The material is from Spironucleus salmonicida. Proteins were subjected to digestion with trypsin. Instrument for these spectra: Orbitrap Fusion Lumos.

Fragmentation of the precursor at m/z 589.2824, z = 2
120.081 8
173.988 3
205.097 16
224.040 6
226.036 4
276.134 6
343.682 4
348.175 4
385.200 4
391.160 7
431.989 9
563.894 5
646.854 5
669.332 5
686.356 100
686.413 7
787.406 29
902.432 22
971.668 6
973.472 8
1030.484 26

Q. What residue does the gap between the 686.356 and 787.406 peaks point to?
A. The separation is 101.050, consistent with threonine (T) at residue mass 101.048.

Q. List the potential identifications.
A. FGADTPQSAQR - 0.99

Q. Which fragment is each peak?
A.
120.081	imm F
205.097	b2
276.134	b3
343.682	y6^2
385.200	y7-H2O^2
391.160	b4
669.332	y6-NH3
686.356	y6
787.406	y7
902.432	y8
973.472	y9
1030.484	y10

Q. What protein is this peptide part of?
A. HEAT repeat-containing protein 1 (SS50377_17040, V6LI23), residues 1625 to 1635.

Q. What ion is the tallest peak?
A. At m/z 686.356: y6, corresponding to the last 6 residues (PQSAQR), charge 1+.

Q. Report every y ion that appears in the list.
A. y6, y7, y8, y9 and y10.

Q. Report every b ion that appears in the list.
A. b2, b3 and b4.